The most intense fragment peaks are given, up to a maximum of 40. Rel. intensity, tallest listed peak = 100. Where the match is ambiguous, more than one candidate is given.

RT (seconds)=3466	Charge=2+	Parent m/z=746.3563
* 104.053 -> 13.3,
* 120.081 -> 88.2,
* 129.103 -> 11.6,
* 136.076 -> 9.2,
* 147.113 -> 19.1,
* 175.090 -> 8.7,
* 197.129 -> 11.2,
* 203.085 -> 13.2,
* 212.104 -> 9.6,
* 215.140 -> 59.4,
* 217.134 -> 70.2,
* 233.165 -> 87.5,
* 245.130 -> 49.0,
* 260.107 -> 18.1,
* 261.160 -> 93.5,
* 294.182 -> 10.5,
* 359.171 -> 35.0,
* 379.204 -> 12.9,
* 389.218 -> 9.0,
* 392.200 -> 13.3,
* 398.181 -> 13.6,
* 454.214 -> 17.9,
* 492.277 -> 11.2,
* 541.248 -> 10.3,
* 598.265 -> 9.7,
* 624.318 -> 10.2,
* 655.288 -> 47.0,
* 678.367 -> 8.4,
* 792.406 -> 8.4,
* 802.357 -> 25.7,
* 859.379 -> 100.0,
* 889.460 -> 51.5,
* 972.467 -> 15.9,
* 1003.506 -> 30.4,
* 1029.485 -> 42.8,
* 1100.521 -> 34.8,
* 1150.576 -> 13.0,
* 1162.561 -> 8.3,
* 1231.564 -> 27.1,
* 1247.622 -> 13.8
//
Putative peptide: FLMAGIGFGGSC[Carbamidomethyl]FK
Probability: 99%
Modifications: carbamidomethylation on C12 | Formula: C69H102N16O17S2 | Calculated mass: 1490.7050 Da | Mass error: -4.7 ppm | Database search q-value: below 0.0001 | Source protein: UDP-glucose 6-dehydrogenase (FUG_LOCUS72710, A0A2H3GBE5)
Annotation:
- 104.053: immonium M
- 120.081: immonium F
- 129.103: y1-18
- 147.113: y1
- 175.090: internal MA-28
- 203.085: internal MA
- 233.165: a2
- 260.107: internal MAG
- 261.160: b2
- 294.182: y2
- 392.200: b3
- 454.214: y3
- 541.248: y4
- 598.265: y5
- 655.288: y6
- 802.357: y7
- 859.379: y8
- 972.467: y9
- 1029.485: y10
- 1100.521: y11
- 1231.564: y12

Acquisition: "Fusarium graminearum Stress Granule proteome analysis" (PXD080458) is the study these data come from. Biological source: Fusarium graminearum. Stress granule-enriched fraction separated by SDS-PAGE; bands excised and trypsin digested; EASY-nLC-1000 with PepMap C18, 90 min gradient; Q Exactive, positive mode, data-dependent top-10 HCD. Experimental condition: extract: stress granule-enriched fraction. Enzyme used for proteolysis: trypsin. The peptides were measured on Q Exactive.